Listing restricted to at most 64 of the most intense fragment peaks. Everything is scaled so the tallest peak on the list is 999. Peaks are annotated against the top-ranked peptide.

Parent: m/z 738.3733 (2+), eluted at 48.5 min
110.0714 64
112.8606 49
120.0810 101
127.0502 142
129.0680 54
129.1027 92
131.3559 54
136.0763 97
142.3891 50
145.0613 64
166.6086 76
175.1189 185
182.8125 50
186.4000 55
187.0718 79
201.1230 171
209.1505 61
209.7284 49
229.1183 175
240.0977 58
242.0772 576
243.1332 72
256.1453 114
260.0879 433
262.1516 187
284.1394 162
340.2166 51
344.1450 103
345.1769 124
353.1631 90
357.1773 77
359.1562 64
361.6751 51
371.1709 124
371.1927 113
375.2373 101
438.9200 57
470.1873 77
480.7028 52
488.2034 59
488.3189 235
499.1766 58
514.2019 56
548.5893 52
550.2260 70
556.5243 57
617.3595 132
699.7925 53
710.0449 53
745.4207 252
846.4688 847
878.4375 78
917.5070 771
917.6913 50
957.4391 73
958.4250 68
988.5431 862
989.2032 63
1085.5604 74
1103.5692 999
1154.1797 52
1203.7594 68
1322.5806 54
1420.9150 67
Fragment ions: 175.1189 y1 +R; 262.1516 y2 +S; 375.2373 y3 +L; 488.3189 y4 +L; 617.3595 y5 +Q[Deamidated]; 745.4207 y6 +Q; 846.4688 y7 +T; 917.5070 y8 +A; 988.5431 y9 +A; 1103.5692 y10 +D; 145.0613 b2 +GS; 260.0879 b3 +D; 488.2034 b5 +LD; 1085.5604 y10-H2O; 127.0502 b2-H2O; 242.0772 b3-H2O; 470.1873 b5-H2O; 187.0718 internal DA; 201.1230 internal LS; 229.1183 internal DL; 243.1332 internal Q[Deamidated]L; 344.1450 internal DLD; 359.1562 internal TQQ[Deamidated]; 371.1927 internal QQ[Deamidated]L
Peptide: GSDLDAATQQ[Deamidated]LLSR
P(correct): 0.95
Precursor error: +3.9 ppm
Bond coverage: 12 of 13
Neutral mass: 1474.732 Da
Residues the ladder does not order: G1-S2

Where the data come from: The sample originates from Homo sapiens. Conditions of this sample: clinical group: histologically normal; time: adult; material: esophagus; extract: basic reversed-phase peptide fractionation; method: basic reversed-phase fractionation, LTQ Orbitrap Velos; fraction: 09. The technique used to fragment the peptides was HCD.